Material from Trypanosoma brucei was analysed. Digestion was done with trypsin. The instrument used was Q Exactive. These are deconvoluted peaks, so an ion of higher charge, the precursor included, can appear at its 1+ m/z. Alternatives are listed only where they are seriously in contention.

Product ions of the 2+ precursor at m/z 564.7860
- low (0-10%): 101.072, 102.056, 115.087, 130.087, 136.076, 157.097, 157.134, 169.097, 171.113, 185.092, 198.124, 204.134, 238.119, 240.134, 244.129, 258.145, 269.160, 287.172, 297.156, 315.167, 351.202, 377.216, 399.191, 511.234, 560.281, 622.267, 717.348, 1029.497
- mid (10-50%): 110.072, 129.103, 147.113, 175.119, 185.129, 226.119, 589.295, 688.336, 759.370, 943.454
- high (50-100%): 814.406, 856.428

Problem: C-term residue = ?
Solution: Arginine, symbol R.

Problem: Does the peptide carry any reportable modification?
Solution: No.

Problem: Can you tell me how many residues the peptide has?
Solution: 11 residues in total.

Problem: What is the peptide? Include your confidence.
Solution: VGSAPQPDTTR
P(correct): 0.99
Not ruled out: none

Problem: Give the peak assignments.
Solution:
- 175.119: y(1)
- 377.216: y(3)
- 589.295: y(5)
- 717.348: y(6)
- 814.406: y(7)
- 1029.497: y(10)
- 157.097: b(2)
- 244.129: b(3)
- 315.167: b(4)
- 399.191: y(7)-NH3^2+
- 226.119: b(3)-H2O
- 297.156: b(4)-H2O
- 129.103: a(2)
- 287.172: a(4)
- 169.097: int. AP
- 101.072: imm Q

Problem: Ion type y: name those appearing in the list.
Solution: y1, y3, y5, y6, y7 and y10.

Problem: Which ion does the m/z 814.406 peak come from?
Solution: The signal at m/z 814.406 is annotated y(7): the last 7 residues (PQPDTTR), charge 1+.